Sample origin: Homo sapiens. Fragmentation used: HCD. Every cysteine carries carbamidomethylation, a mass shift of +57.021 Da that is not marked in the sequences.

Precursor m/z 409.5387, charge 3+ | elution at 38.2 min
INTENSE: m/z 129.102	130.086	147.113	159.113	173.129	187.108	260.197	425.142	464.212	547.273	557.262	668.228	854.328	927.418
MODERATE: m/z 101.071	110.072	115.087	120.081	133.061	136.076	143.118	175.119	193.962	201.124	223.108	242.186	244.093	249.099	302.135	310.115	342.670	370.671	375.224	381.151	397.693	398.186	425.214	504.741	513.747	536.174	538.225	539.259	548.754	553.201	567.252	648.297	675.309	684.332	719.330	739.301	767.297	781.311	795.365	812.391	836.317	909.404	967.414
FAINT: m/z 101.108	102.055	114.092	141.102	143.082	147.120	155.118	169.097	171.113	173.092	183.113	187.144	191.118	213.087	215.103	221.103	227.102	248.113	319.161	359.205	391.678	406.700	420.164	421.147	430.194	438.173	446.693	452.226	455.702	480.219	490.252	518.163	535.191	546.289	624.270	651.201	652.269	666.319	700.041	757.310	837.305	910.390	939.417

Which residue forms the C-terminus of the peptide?
K, lysine.

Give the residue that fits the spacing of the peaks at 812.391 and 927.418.
A gap of 115.027 fits aspartate (D), residue mass 115.027.

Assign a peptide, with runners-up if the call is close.
ISVDQHGDN[Deamidated]LK
Posterior probability: 99%

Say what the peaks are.
imm. Q 101.071; imm. K 101.108; imm. H 110.072; y1-H2O 129.102; y1-NH3 130.086; y1 147.113; int(SV-CO) 159.113; int(SV-H2O) 169.097; a2 173.129; b2-H2O 183.113; int(SV) 187.108; b2 201.124; int(VD) 215.103; y2-H2O 242.186; int(DQ) 244.093; y2 260.197; int(SVD) 302.135; int(HGD) 310.115; y6++ 342.670; y3 375.224; int(DQH) 381.151; y7-H2O++ 397.693; y7-NH3++ 398.186; y7++ 406.700; int(HGDN[Deamidated]) 425.142; int(SVDQ) 430.194; int(DQHG) 438.173; y8-NH3++ 455.702; y8++ 464.212; int(VDQH) 480.219; y4 490.252; y9-H2O++ 504.741; y9++ 513.747; y5 547.273; y10-NH3++ 548.754; y10++ 557.262; y6-H2O 666.319; y6 684.332; y7-NH3 795.365; y7 812.391; y8-H2O 909.404; y8-NH3 910.390; y8 927.418; a9 939.417; b9 967.414

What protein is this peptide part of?
Keratin, type II cytoskeletal 4 (KRT4, P19013), residues 339 to 349.

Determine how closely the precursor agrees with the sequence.
Calc. m/z 409.5386, error +0.3 ppm.

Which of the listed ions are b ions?
b2 and b9.